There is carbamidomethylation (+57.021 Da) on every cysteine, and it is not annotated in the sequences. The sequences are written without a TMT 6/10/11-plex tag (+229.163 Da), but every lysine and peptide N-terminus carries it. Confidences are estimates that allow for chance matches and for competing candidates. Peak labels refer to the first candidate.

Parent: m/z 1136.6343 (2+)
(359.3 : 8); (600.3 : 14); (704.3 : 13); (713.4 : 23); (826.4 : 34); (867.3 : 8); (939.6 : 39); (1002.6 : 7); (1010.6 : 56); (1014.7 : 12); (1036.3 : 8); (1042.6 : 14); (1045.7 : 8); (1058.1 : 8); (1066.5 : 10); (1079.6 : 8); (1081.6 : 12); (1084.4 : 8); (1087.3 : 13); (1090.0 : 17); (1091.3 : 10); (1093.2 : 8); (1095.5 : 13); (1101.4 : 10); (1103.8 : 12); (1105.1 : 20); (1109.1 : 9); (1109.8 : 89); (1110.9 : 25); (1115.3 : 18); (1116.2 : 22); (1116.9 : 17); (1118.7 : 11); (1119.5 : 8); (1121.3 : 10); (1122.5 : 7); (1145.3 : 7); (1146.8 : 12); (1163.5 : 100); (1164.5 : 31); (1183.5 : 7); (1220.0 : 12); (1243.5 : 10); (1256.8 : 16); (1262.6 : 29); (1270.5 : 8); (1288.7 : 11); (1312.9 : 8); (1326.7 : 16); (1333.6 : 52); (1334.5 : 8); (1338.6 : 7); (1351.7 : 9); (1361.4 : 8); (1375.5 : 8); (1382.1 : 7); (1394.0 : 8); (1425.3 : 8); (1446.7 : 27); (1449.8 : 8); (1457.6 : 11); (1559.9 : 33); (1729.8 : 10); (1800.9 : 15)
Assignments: y6 704.3 | y9 +SCD 1066.5 | y10 +P 1163.5 | y11 +V 1262.6 | y12 +A 1333.6 | y13 +L 1446.7 | y14 +L 1559.9 | y16 +GL 1729.8 | y17 +A 1800.9 | b1 +E 359.3 | b4 +IAG 600.3 | b5 +L 713.4 | b6 +L 826.4 | b7 +L 939.6 | b8 +A 1010.6 | b9 +V 1109.8 | b9 M+1 1110.9 | y10 M+1 1164.5 | y12 M+1 1334.5
Top candidate: EIAGLLLAVPSCDISLTDR [0.99]
Elemental formula: C96[13C]4H171N24[15N]O32S
Precursor mass error: +8.5 ppm
Intensity explained: 56%
Backbone bonds with an ion: 11 of 18
Organism: Homo sapiens
Precursor neutral mass: 2271.254 Da
Stretches of unproven order: S11-D13, I14-R19

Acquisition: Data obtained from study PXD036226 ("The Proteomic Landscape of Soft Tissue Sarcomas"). Organism of origin: Homo sapiens. Recorded for this sample: material: formalin-fixed paraffin-embedded tumour tissue; clinical group: soft tissue sarcoma; mixed: 10 sarcoma patient samples plus pooled reference; fraction: high-pH fraction 05. Cleaved with trypsin. The fragmentation method was CID, and the measurements were made on Orbitrap Fusion Lumos. Fragment m/z values are accurate only to about 0.5.